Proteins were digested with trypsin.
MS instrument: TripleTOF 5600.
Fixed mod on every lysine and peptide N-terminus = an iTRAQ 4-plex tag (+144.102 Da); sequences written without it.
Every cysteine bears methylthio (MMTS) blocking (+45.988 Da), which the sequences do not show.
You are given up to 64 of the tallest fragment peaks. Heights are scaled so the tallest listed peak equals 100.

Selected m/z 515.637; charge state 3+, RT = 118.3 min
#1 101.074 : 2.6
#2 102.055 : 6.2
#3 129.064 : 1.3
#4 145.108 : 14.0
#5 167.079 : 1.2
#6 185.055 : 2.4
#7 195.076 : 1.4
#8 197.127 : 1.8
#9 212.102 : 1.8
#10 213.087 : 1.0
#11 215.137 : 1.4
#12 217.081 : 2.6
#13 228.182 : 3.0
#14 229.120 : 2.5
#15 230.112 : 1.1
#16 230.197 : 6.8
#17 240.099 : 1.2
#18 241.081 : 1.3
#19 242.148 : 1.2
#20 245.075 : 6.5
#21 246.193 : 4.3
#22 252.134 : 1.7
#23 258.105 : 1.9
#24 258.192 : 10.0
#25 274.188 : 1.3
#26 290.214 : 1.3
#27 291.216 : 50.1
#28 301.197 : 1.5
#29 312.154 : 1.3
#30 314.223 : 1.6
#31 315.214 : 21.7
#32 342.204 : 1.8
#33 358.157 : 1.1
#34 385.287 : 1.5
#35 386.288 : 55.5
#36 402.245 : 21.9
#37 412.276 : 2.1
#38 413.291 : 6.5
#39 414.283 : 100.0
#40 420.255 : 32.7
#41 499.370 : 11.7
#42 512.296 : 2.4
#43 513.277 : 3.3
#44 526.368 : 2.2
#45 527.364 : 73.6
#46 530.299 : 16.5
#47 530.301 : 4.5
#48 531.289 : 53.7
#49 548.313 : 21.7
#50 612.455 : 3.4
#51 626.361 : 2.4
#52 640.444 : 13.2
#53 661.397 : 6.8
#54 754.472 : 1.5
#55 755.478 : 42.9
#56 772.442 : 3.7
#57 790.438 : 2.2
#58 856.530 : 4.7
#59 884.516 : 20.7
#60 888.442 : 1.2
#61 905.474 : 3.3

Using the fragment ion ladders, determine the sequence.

The precursor's neutral mass is 1543.889 Da, given m/z 515.637 and charge 3+.

y-ion series, C-terminus onward, starting at 19.018 (water plus a proton):
y1 291.216: +272.198 = K(+144.10)
y2 420.255: +129.039 = E
y3 548.313: +128.058 = Q
y4 661.397: +113.084 = L/I
y5 790.438: +129.041 = E
From the final y ion to the full peptide (MH+): 754.46 = a stretch of undetermined residues

b ions, from the N-terminus, starting at a proton (1.007):
b1 258.192: +257.185 = L/I with the terminal +144.10
b2 315.214: +57.022 = G
b3 414.283: +99.069 = V
b4 527.364: +113.081 = L/I
b5 640.444: +113.080 = L/I
b6 755.478: +115.034 = D
b7 884.516: +129.038 = E

The peptide in the match is IGVLIDEIQEK, at 1543.906 Da by calculation. Caveat: nothing in these steps tells L from I.

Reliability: 0.99
Fragment assignments:
102.055  Imm-E
145.108  tag ion
217.081  internal DE-CO
230.197  a1
242.148  internal IQ
245.075  internal DE
258.192  b1
274.188  y1-NH3
291.216  y1
315.214  b2
358.157  internal IDE
386.288  a3
402.245  y2-H2O
414.283  b3
420.255  y2
499.370  a4
527.364  b4
530.301  y3-H2O
531.289  y3-NH3
548.313  y3
612.455  a5
640.444  b5
661.397  y4
755.478  b6
790.438  y5
884.516  b7
888.442  y6-NH3